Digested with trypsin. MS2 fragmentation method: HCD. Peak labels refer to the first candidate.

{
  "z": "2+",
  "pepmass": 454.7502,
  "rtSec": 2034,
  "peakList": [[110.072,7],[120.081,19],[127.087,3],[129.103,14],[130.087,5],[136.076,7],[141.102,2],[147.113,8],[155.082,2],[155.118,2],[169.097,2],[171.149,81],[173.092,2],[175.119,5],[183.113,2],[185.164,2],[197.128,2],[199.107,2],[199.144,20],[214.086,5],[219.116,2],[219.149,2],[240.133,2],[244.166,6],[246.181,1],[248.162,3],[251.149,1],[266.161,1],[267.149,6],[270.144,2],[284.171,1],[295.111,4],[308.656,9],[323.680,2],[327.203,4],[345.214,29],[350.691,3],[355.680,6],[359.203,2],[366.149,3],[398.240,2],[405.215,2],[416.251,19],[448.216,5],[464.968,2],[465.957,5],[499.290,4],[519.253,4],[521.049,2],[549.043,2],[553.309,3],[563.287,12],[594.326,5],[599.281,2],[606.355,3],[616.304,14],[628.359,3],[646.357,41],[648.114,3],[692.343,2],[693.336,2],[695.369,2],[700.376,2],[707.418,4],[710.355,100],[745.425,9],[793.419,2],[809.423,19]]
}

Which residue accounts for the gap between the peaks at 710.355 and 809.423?
Observed difference: 99.068. Matching residue: valine (V). Residue mass: 99.068.

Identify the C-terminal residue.
K, lysine.

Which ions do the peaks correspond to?
y1 +K at 147.113 | y2 +T at 248.162 | y3 +P at 345.214 | y4 +A at 416.251 | y5 +M(ox) at 563.287 | y6 +F at 710.355 | y6^2 at 355.680 | y7 +V at 809.423 | y7^2 at 405.215 | b2 +VV at 199.144 | y1-18 at 129.103 | y1-17 at 130.087 | y3-18 at 327.203 | y4-18 at 398.240 | y5-64 at 499.290 | y6-64 at 646.357 | y6-18 at 692.343 | y6-64^2 at 323.680 | y7-64 at 745.425 | a2 at 171.149 | AP-28 internal at 141.102 | AP internal at 169.097 | PT internal at 199.107 | APT internal at 270.144 | FM(ox) internal at 295.111 | FM(ox)A internal at 366.149 | immonium F at 120.081

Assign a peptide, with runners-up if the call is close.
VVFM(ox)APTK
Est. probability: 99%

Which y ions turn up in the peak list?
y1, y2, y3, y4, y5, y6 and y7.

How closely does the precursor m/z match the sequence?
The calculated value is m/z 454.7491, and the resulting error is +2.3 ppm.

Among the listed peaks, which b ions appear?
b2.